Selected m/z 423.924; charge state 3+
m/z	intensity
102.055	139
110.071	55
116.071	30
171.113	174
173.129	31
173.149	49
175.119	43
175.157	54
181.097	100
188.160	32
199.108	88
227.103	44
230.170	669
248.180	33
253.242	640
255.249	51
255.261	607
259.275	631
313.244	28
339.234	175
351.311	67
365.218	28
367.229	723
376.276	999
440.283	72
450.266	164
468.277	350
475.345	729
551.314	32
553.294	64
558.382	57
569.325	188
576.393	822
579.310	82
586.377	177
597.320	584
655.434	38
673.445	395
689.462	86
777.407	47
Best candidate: [TMT6plex]-HTEPTVK[TMT6plex] 99%
Modified residues: a TMT 6/10/11-plex tag on the N-terminus and a TMT 6/10/11-plex tag on K7
Molecular formula: C51[13C]8H98N12[15N]2O16
Cleavages seen: 6 of 6
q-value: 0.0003
Measured neutral mass: 1268.750 Da
Order taken from the database: none
Explained peaks: 102.055 -> imm E, 110.071 -> imm H, 171.113 -> int. PT-CO, 181.097 -> int. PT-H2O, 199.108 -> int. PT, 227.103 -> int. EP, 230.170 -> tag ion, 339.234 -> a1, 367.229 -> b1, 376.276 -> y1, 440.283 -> a2, 450.266 -> b2-H2O, 468.277 -> b2, 475.345 -> y2, 558.382 -> y3-H2O, 569.325 -> a3, 576.393 -> y3, 579.310 -> b3-H2O, 597.320 -> b3, 655.434 -> y4-H2O, 673.445 -> y4, 777.407 -> b5-H2O

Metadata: Species: Mytilus galloprovincialis. Sample conditions: run type: fraction series; material: gills; mixed conditions: control, solvent control (acetone) and TDCPP 10 µg/L at 7 and 28 days; extract: high pH reversed-phase peptide fraction; fraction: fraction 6. Proteins were digested with trypsin. Acquired on LTQ Orbitrap Elite.